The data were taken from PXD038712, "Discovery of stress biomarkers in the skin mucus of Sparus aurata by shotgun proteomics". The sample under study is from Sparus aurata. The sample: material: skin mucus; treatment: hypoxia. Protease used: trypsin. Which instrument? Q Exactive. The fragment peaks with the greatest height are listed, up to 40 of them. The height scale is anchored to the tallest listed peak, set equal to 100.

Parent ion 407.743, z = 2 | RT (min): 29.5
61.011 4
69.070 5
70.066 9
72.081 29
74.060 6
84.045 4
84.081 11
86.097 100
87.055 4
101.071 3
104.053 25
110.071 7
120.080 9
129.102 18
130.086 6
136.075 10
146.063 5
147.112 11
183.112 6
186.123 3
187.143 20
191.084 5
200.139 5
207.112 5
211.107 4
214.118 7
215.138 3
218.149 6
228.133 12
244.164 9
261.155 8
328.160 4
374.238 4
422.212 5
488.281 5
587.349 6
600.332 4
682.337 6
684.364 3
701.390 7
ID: KPTNINK - uncertain, 45% / VNLNNIK - outside chance, 35% / INVVNQK - outside chance, 15%
The evidence is split between these peptides.
What each peak is for the first candidate:
* 70.066 = imm. P
* 74.060 = imm. T
* 84.081 = imm. K-NH3
* 86.097 = imm. L/I
* 87.055 = imm. N
* 129.102 = y1-H2O
* 130.086 = y1-NH3
* 147.112 = y1
* 261.155 = y2
* 374.238 = y3
* 488.281 = y4